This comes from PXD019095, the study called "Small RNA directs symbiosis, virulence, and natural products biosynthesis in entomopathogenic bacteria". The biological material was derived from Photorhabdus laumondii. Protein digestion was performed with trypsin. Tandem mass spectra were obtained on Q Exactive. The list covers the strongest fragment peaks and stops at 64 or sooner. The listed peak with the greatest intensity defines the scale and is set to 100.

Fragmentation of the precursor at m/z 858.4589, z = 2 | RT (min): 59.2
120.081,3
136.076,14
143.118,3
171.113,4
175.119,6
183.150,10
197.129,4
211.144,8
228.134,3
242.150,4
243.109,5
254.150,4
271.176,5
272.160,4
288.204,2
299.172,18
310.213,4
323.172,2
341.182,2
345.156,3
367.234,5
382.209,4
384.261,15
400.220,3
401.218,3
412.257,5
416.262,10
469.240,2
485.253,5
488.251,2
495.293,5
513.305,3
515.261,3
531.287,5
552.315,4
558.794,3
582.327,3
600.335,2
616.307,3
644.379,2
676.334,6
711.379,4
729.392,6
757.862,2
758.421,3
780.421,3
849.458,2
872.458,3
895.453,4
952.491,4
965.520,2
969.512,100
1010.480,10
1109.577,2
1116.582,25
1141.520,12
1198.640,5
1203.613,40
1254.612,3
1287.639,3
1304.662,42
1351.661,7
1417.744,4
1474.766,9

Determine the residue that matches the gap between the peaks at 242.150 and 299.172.
That is a gap of 57.022, so it matches glycine (G) (residue mass 57.021).

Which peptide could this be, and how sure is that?
  AGIGLTSFPNNLDQLR (confident)

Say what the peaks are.
175.12 y_1 +R, 288.20 y_2 +L, 416.26 y_3 +Q, 531.29 y_4 +D, 644.38 y_5 +L, 758.42 y_6 +N, 872.46 y_7 +N, 969.51 y_8 +P, 1116.58 y_9 +F, 558.79 y_9^2, 1203.61 y_10 +S, 1304.66 y_11 +T, 1417.74 y_12 +L, 1474.77 y_13 +G, 242.15 b_3 +AGI, 299.17 b_4 +G, 412.26 b_5 +L, 513.31 b_6 +T, 600.34 b_7 +S, 271.18 y_2-NH3, 952.49 y_8-NH3, 1287.64 y_11-NH3, 495.29 b_6-H2O, 582.33 b_7-H2O, 729.39 b_8-H2O, 384.26 a_5, 849.46 prec-H2O^2, 143.12 internal GI-CO, 171.11 internal GI, 228.13 internal NL, 254.15 internal GLT-H2O, 272.16 internal GLT, 120.08 immonium F
Probably co-isolated: LSYPIMDDLDIYTR [z=2] - 552.32 y_4, 780.42 y_6, 895.45 y_7, 1010.48 y_8, 1141.52 y_9, 1254.61 y_10, 1351.66 y_11